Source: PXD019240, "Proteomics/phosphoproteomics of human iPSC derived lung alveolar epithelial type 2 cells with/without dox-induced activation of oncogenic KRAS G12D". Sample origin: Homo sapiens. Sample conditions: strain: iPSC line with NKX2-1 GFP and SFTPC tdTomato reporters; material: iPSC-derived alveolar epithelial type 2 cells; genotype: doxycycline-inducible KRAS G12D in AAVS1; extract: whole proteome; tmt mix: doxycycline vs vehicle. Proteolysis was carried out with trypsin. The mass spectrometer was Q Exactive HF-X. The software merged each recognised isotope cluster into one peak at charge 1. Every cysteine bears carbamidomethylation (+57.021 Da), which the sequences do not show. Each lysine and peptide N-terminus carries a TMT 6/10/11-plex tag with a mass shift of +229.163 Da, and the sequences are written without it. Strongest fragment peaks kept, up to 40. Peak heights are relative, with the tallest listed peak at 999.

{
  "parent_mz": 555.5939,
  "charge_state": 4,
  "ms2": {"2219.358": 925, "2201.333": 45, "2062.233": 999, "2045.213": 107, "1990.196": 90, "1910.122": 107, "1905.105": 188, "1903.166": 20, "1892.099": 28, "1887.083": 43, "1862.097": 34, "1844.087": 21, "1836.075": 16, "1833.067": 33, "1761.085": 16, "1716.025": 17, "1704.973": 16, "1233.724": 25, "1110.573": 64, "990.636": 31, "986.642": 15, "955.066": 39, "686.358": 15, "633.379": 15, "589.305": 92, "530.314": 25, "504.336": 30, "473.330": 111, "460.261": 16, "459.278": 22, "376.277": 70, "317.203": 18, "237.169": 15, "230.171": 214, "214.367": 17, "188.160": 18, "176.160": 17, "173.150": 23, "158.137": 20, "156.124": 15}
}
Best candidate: SAAAVKNEKEQK, probability 90%
Theoretical neutral mass: 2218.3457 Da | Explained intensity: 40% | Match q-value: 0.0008 | Organism: Homo sapiens | Residues whose order the peaks leave open: V5-K6, N7-E8
Fragment ions: 230.171: tag ion, 317.203: b(1), 376.277: y(1), 459.278: b(3), 504.336: y(2), 530.314: b(4), 633.379: y(3), 986.642: b(6), 990.636: y(4), 1233.724: y(6), 1716.025: b(10), 1761.085: y(9), 1844.087: b(11), 1903.166: y(11), 2219.358: precursor